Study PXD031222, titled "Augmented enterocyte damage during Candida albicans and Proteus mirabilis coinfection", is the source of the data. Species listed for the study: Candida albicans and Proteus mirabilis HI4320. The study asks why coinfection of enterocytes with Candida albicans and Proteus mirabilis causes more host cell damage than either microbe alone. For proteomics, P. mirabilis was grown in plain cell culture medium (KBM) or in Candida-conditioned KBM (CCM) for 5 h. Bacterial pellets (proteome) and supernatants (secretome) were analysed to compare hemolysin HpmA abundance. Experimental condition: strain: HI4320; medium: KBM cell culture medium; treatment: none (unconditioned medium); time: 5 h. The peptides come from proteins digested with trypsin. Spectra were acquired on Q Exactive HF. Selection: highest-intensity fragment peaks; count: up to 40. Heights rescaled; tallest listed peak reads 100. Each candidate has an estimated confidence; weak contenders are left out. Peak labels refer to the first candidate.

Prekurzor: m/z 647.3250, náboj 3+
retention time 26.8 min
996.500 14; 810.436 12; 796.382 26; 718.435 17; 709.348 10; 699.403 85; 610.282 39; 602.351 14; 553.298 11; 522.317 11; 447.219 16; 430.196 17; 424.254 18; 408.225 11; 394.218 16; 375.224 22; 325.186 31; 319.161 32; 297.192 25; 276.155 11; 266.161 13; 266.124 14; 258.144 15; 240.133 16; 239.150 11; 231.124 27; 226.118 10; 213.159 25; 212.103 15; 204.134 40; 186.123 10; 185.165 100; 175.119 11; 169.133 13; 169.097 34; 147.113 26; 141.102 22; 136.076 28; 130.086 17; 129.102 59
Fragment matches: 129.102 is y1-H2O, 130.086 is y1-NH3, 136.076 is imm. Y, 147.113 is y1, 185.165 is a2, 186.123 is y2-H2O, 204.134 is y2, 213.159 is b2, 240.133 is int KE-H2O, 258.144 is int KE, 319.161 is y3, 430.196 is y4-NH3, 447.219 is y4, 610.282 is y5, 709.348 is y6, 796.382 is y7, 996.500 is y9
Peptide call: IVGSSENKETVSVYQDGK, probability 99%
PTMs: none; Elemental formula: C82H134N22O32; Mass error: -0.1 ppm; Share of listed intensity explained: 52%; Backbone bonds with an ion: 9 of 17; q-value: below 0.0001; Precursor neutral mass: 1938.953 Da; Order not shown by the fragments: I1-V2, G3-E9, T10-V11
Another precursor seems to contribute: KHQKPVPALNQPGGIVEK [z=3] - 266.161 is b2, 276.155 is y2, 375.224 is y3, 394.218 is b3, 522.317 is b4, 602.351 is y6, 699.403 is y7, 718.435 is b6